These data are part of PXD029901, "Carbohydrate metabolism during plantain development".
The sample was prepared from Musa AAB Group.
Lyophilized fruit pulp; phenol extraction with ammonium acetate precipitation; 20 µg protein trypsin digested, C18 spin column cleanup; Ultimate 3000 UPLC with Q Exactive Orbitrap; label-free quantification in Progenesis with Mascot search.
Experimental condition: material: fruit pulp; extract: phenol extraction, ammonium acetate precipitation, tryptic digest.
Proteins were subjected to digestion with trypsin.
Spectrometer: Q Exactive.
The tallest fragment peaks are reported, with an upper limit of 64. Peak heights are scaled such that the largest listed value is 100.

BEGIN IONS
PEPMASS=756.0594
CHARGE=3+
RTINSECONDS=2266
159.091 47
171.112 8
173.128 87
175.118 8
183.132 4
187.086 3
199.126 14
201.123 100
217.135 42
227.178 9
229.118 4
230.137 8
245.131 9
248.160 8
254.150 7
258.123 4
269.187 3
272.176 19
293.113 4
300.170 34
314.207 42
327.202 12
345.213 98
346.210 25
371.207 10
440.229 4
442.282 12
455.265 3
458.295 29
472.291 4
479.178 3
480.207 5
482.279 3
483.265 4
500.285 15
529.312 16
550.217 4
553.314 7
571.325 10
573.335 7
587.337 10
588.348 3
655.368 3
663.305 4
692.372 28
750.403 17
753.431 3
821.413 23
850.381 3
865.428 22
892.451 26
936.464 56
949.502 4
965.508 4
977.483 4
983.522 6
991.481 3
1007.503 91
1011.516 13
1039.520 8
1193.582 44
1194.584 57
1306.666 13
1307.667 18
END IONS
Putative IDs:
1) MIPTKPMVVETFAEYSPLGR 0.90
Modified residues: none; Share of listed intensity explained: 17%; Bonds covered: 9 of 19; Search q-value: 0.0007; From protein: Elongation factor 1-alpha (GSMUA_149930.1, A0A804JCB0); Residues: 392-411; Observed mass: 2265.156 Da; Residues the ladder does not order: M1-I2, P3-K5, P6-T11, P17-G19
Explained peaks: {"175.118": "y1+", "217.135": "a2+", "245.131": "b2+", "442.282": "y4+", "529.312": "y5+", "553.314": "b5-H2O+", "571.325": "b5+", "692.372": "y6+", "821.413": "y7+", "892.451": "y8+", "1011.516": "y18++", "1039.520": "y9+"}